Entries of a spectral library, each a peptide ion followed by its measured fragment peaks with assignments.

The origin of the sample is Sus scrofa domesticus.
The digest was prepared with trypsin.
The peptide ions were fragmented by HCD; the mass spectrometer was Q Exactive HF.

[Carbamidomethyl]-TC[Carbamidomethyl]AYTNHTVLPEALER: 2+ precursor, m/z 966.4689
peak 175.119 20 y1
peak 176.103 13
peak 211.071 4
peak 228.098 27
peak 271.141 6
peak 291.113 12 a2
peak 298.139 5 internal PEA
peak 299.135 12
peak 304.162 5 y2
peak 319.107 30 b2
peak 390.144 47 b3
peak 417.245 5 y3
peak 488.284 28 y4
peak 525.212 7 a4
peak 553.206 18 b4
peak 573.816 5 y10-H2O^2
peak 582.821 4 y10^2
peak 636.243 10 b5-H2O
peak 654.254 5 b5
peak 697.351 7 y6-NH3
peak 714.378 100 y6
peak 750.282 4 b6-H2O
peak 763.389 5 y13-NH3^2
peak 771.901 7 y13^2
peak 772.398 9 y13^2 M+1
peak 807.416 9 y14^2
peak 827.463 51 y7
peak 861.355 6
peak 877.361 9 a7
peak 878.925 7 y15-NH3^2
peak 887.452 7
peak 887.934 7
peak 905.355 14 b7
peak 926.534 36 y8
peak 935.447 4
peak 935.948 7
peak 944.463 9
peak 948.449 5
peak 948.955 8
peak 957.462 15 parent-H2O^2
peak 957.960 29 parent-NH3^2
peak 962.377 5
peak 988.396 9 b8-H2O
peak 989.372 4 b8-NH3
peak 1006.404 16 b8
peak 1009.569 4 y9-H2O
peak 1027.578 61 y9
peak 1060.480 4
peak 1061.444 6
peak 1087.465 11 b9-H2O
peak 1105.474 15 b9
peak 1146.637 5 y10-H2O
peak 1147.611 5 y10-NH3
peak 1164.637 39 y10
peak 1200.550 4 b10-H2O
peak 1201.528 7 b10-NH3
peak 1218.558 21 b10
peak 1244.620 7
peak 1261.659 5 y11-NH3
peak 1278.681 32 y11
peak 1362.710 7 y12-NH3
peak 1379.730 33 y12
peak 1542.796 18 y13
peak 1613.843 13 y14
Match confidence: 0.85